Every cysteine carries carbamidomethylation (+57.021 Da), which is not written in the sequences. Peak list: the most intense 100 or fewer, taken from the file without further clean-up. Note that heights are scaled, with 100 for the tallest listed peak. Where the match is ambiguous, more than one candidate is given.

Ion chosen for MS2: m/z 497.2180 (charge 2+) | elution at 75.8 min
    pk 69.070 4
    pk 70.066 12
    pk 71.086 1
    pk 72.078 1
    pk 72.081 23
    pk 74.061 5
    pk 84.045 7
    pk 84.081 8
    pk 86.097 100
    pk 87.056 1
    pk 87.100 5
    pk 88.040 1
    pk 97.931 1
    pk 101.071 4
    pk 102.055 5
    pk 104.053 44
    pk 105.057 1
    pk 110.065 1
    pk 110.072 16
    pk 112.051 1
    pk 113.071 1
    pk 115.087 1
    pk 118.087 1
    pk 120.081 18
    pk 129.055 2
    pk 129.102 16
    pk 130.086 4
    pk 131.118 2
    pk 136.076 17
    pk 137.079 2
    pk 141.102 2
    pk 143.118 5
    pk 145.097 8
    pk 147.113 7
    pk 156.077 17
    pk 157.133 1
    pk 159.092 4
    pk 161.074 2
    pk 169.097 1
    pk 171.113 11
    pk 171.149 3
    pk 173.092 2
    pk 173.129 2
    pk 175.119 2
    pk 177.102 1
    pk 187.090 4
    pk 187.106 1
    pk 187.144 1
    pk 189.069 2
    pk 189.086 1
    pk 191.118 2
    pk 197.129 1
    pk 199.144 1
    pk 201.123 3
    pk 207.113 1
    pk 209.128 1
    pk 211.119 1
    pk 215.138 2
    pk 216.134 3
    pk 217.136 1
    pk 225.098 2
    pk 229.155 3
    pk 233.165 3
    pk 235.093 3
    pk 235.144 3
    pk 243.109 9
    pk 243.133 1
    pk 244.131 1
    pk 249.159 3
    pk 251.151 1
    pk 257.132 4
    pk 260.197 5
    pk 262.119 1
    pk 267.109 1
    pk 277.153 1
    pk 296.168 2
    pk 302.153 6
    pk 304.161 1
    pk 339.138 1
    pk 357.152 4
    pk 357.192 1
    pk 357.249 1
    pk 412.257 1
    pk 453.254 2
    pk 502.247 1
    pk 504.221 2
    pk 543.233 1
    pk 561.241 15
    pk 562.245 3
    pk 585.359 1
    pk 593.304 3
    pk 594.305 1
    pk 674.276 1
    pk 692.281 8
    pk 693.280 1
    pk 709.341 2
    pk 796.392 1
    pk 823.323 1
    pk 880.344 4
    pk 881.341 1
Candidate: IGMMGFNSH [near certain]
Chemical formula: C42H64N12O12S2; Backbone bonds with an ion: 8 of 8; Measured neutral mass: 992.421 Da; Cleavage: one end was not made by the enzyme; Order not fixed by the main ion series: none
Peaks accounted for:
* 156.077 = y1
* 243.109 = y2
* 357.152 = y3
* 504.221 = y4
* 561.241 = y5
* 692.281 = y6
* 823.323 = y7
* 880.344 = y8
* 171.113 = b2
* 302.153 = b3
* 225.098 = y2-H2O
* 339.138 = y3-H2O
* 543.233 = y5-H2O
* 674.276 = y6-H2O
* 143.118 = a2
* 161.074 = internal GM-CO
* 189.069 = internal GM
* 262.119 = internal FN
* 86.097 = imm(L/I)
* 87.056 = imm(N)
* 104.053 = imm(M)
* 110.072 = imm(H)
* 120.081 = imm(F)
* 87.100 = imm(L/I) M+1
* 105.057 = imm(M) M+1
* 562.245 = y5 M+1
* 693.280 = y6 M+1
* 881.341 = y8 M+1

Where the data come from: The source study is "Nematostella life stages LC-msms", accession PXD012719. Sample from Nematostella vectensis. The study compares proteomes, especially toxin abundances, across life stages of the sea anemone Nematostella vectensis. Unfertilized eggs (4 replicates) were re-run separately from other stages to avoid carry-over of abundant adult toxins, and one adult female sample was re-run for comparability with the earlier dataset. The digestion used trypsin. The instrument was Q Exactive, and the fragmentation method was HCD.